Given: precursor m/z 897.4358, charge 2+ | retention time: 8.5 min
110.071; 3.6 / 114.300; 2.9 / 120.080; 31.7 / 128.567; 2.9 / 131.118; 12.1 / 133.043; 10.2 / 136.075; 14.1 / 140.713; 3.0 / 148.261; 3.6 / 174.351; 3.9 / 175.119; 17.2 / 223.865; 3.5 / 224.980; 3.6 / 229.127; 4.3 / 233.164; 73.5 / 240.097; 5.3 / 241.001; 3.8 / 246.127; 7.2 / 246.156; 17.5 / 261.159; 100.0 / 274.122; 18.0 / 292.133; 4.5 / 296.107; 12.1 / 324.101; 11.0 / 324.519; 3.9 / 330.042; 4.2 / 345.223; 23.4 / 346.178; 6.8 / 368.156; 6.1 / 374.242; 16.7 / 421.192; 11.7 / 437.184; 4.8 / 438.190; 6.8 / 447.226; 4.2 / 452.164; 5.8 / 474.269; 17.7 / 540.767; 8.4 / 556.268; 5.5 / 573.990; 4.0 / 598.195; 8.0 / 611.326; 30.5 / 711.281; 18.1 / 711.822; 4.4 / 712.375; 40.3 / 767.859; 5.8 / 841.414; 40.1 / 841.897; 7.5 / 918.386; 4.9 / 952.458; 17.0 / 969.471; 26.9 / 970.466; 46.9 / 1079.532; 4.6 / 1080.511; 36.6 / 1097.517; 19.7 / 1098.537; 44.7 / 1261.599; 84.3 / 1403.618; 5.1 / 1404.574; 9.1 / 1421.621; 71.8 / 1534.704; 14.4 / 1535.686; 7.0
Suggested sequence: LFLC(cam)YQQETHEVAR
Estimated probability: 0.99
Mods: carbamidomethylation on C4; Molecular formula: C79H120N22O24S; Precursor error: +0.2 ppm; Explained intensity: 57%; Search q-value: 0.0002; Precursor neutral mass: 1792.857 Da; Order not fixed by the main ion series: L1-F2, C4-Q6
Interpreted peaks:
mz,ion
175.119,y1
246.156,y2
345.223,y3
474.269,y4
611.326,y5
712.375,y6
841.414,y7
969.471,y8
261.159,b2
374.242,b3
229.127,y2-17
952.458,y8-17
1079.532,y9-18
1080.511,y9-17
233.164,a2
246.127,int. LC(cam)-28
274.122,int. LC(cam)
296.107,int. C(cam)Y-28
324.101,int. C(cam)Y
368.156,int. ETH
421.192,int. FLC(cam)
437.184,int. LC(cam)Y
110.071,imm(H)
120.080,imm(F)
133.043,imm(C(cam))
136.075,imm(Y)

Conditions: Experimental condition: material: cells. Digest: trypsin. Acquisition was done on Orbitrap Fusion Lumos.